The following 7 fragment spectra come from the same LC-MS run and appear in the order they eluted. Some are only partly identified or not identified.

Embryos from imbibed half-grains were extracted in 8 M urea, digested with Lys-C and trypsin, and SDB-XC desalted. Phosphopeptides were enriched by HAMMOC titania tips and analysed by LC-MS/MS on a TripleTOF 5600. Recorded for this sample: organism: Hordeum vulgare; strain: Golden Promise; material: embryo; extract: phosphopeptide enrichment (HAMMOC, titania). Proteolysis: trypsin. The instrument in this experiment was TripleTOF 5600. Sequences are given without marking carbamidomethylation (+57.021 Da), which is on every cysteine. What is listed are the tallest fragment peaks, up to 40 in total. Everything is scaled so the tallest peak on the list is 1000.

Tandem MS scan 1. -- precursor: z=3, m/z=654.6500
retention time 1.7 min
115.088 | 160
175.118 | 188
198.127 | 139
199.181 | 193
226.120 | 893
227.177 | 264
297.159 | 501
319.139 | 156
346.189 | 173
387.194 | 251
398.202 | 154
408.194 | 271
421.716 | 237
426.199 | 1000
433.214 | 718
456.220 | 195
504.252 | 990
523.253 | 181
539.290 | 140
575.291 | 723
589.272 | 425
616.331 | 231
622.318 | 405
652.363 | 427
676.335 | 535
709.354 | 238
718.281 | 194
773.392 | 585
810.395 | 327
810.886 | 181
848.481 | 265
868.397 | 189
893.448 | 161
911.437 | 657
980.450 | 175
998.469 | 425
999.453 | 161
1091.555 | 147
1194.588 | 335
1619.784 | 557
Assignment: ILPQAEPVSSS(ph)PTAASGNR (55%) / ILPQAEPVS(ph)SSPTAASGNR (25%) / ILPQAEPVSS(ph)SPTAASGNR (15%)
The fragments leave the site open.
Matched peaks, taking the likeliest candidate:
175.12	y1
199.18	a2
226.12	internal-PQ
227.18	b2
346.19	y3
387.19	y8^2
421.72	y9-98^2
426.20	internal-PQAE
433.21	y4
504.25	y5
523.25	internal-PQAEP
575.29	y6
622.32	internal-PQAEPV
652.36	b6
676.34	y7
773.39	y8
848.48	b8
868.40	y17^2
1091.56	b11-98

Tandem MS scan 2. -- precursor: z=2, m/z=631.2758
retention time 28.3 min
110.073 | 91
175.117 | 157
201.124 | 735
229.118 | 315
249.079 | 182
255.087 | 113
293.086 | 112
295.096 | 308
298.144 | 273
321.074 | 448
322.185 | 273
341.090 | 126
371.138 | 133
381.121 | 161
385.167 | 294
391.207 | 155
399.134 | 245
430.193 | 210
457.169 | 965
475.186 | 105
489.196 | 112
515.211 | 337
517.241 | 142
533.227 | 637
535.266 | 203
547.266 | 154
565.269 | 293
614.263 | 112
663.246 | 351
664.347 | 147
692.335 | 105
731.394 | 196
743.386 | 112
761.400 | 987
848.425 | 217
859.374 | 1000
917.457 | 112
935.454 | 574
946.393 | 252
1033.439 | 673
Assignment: DLSSPVSSS(ph)FR (90%) / DLSSPVS(ph)SSFR (5%)
The fragments leave the site open.
Formula: C50H81N14O22P | Mass error: -1.3 ppm
Matched peaks, taking the likeliest candidate:
175.12	y1
201.12	a2
229.12	b2
298.14	b3-18
322.19	y2
385.17	b4-18
391.21	y3-98
430.19	y7^2
565.27	y5-98
663.25	y5
664.35	y6-98
761.40	y7-98
848.43	y8-98
859.37	y7
935.45	y9-98
946.39	y8
1033.44	y9

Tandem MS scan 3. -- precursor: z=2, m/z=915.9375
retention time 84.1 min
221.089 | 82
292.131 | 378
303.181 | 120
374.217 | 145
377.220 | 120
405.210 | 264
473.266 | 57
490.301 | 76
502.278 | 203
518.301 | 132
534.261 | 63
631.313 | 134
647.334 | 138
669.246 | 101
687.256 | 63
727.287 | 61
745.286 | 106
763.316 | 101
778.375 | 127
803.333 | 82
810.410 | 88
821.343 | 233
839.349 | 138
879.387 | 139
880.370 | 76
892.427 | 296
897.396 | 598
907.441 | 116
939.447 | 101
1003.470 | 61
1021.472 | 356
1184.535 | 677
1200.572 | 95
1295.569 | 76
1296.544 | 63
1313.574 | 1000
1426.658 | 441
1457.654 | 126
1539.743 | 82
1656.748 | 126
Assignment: GYALIEYENFEQAQR (99%)
Formula: C82H119N21O27 | Mass error: +1.1 ppm
Matched peaks:
221.09	b2
292.13	b3
303.18	y2
374.22	y3
377.22	a4
405.21	b4
490.30	a5
502.28	y4
518.30	b5
631.31	y5
647.33	b6
778.38	y6
810.41	b7
892.43	y7
907.44	p-17^2
939.45	b8
1003.47	y8-18
1021.47	y8
1184.54	y9
1200.57	b10
1295.57	y10-18
1296.54	y10-17
1313.57	y10
1426.66	y11
1457.65	b12
1539.74	y12
1656.75	b14

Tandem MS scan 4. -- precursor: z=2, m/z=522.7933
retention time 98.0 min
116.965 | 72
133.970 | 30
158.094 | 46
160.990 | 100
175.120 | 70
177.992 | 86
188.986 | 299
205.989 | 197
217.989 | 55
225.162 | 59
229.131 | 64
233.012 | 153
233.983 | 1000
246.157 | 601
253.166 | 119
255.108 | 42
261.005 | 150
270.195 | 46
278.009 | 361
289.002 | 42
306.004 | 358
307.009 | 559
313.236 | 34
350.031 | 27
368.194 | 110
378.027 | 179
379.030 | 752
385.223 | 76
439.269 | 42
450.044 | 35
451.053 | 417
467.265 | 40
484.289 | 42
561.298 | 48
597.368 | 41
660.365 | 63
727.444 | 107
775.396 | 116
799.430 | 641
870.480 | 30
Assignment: LRDVLSDAR (99%)
Formula: C43H77N15O15 | Mass error: -0.3 ppm
Matched peaks:
158.09	y1-17
175.12	y1
229.13	y2-17
246.16	y2
253.17	b2-17
270.20	b2
368.19	b3-17
385.22	b3
467.27	b4-17
484.29	b4
561.30	y5
597.37	b5
660.37	y6
775.40	y7
799.43	b7
870.48	b8

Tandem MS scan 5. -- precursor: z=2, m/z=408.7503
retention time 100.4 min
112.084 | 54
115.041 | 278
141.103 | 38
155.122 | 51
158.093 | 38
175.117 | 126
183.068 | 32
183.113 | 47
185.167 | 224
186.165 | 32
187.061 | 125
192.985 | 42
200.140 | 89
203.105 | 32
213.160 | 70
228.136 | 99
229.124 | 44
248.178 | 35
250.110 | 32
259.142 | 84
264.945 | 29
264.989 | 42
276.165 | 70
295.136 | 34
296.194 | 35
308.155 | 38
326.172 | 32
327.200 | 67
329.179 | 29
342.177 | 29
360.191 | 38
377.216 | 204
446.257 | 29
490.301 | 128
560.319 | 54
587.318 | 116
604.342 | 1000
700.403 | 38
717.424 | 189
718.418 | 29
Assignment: VLNITTR (99%)
Formula: C35H65N11O11 | Mass error: -0.6 ppm
Matched peaks:
158.09	y1-17
175.12	y1
185.17	a2
200.14	internal-LN-28
213.16	b2
228.14	internal-LN
259.14	y2-17
276.17	y2
327.20	b3
360.19	y3-17
377.22	y3
490.30	y4
587.32	y5-17
604.34	y5
700.40	y6-17
717.42	y6

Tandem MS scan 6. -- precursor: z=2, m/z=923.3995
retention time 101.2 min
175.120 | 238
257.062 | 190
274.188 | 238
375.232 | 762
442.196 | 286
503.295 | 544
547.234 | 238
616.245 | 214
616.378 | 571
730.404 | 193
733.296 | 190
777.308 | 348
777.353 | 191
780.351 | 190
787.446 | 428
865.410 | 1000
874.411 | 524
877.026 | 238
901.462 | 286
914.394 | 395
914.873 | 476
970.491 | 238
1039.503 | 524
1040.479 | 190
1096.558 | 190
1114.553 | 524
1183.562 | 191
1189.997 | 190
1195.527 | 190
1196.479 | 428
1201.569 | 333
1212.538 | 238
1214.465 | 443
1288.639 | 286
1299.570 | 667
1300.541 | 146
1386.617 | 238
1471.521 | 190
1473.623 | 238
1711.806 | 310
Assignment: GLSDSSSGSS(ph)NGNLQTVR (75%) / GLSDSSSGS(ph)SNGNLQTVR (25%)
The fragments leave the site open.
Matched peaks, taking the likeliest candidate:
175.12	y1
274.19	y2
375.23	y3
442.20	b5-18
503.30	y4
547.23	b6
616.25	b7-18
616.38	y5
787.45	y7
874.41	p-98^2
914.39	p-18^2
914.87	p-17^2
970.49	y9-98
1114.55	y11-98
1195.53	y11-17
1201.57	y12-98
1212.54	y11
1288.64	y13-98
1299.57	y12
1386.62	y13
1473.62	y14

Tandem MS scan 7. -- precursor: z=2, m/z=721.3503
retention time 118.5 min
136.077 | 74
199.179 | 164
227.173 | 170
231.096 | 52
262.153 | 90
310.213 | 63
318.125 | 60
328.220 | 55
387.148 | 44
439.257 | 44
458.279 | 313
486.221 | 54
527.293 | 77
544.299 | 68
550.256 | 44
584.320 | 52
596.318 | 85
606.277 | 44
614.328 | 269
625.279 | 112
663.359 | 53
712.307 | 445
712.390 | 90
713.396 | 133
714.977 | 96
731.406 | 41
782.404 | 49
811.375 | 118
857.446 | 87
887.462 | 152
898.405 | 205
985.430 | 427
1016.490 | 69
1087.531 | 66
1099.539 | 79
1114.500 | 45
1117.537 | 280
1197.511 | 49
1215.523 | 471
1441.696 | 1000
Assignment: LITESSVSS(ph)PVSR (98%)
Formula: C57H101N16O25P | Mass error: -0.1 ppm
Matched peaks:
199.18	a2
227.17	b2
262.15	y2
310.21	b3-18
328.22	b3
439.26	b4-18
458.28	y4
527.29	y5-98
544.30	b5
614.33	y6-98
625.28	y5
712.31	y6
712.39	b7-18
713.40	y7-98
811.38	y7
887.46	y9-98
898.41	y8
985.43	y9
1016.49	y10-98
1117.54	y11-98
1197.51	y11-18
1215.52	y11
1441.70	p